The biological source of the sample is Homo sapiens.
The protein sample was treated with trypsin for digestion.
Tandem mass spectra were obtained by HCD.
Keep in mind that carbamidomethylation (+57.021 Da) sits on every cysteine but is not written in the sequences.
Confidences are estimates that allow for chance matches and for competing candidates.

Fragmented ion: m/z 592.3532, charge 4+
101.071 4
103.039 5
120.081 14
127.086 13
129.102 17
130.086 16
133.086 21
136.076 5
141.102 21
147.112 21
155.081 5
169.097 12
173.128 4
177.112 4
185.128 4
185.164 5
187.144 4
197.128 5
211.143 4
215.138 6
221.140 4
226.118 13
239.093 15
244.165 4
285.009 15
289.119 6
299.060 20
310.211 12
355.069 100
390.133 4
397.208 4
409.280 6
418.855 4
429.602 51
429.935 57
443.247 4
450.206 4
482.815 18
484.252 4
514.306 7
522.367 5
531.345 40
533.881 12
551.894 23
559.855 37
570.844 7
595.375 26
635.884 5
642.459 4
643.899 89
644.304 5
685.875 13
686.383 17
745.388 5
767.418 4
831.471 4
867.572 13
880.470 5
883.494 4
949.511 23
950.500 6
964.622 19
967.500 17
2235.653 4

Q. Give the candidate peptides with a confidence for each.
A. VPIVIQDDSLPAGPPPQIRILK
Probability: 99%

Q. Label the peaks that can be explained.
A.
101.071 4 imm(Q)
103.039 5 ?
120.081 14 ?
127.086 13 int(GP-CO)
129.102 17 y_1-H2O
130.086 16 y_1-NH3
133.086 21 ?
136.076 5 ?
141.102 21 int(PA-CO)
147.112 21 y_1
155.081 5 int(GP)
169.097 12 int(PA)
173.128 4 ?
177.112 4 ?
185.128 4 ?
185.164 5 ?
187.144 4 y_3++
197.128 5 b_2
211.143 4 int(PI)
215.138 6 ?
221.140 4 ?
226.118 13 int(PQ)
239.093 15 ?
244.165 4 ?
285.009 15 ?
289.119 6 ?
299.060 20 ?
310.211 12 b_3
355.069 100 ?
390.133 4 ?
397.208 4 ?
409.280 6 b_4
418.855 4 ?
429.602 51 y_12+++
429.935 57 y_12+++ 13C
443.247 4 ?
450.206 4 ?
482.815 18 y_8++
484.252 4 ?
514.306 7 ?
522.367 5 b_5
531.345 40 y_9++
533.881 12 ?
551.894 23 ?
559.855 37 y_10++
570.844 7 ?
595.375 26 y_11++
635.884 5 ?
642.459 4 y_5
643.899 89 y_12++
644.304 5 ?
685.875 13 ?
686.383 17 ?
745.388 5 ?
767.418 4 ?
831.471 4 ?
867.572 13 y_7
880.470 5 b_8
883.494 4 ?
949.511 23 b_9-H2O
950.500 6 ?
964.622 19 y_8
967.500 17 b_9
2235.653 4 ?

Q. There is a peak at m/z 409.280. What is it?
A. mz=409.280; ion=b_4; description=the first 4 residues (VPIV), charge 1+

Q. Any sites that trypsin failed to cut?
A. n = 1; after R19.

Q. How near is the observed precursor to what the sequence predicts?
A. The calculated m/z comes out at 592.3506, for an error of +4.4 ppm.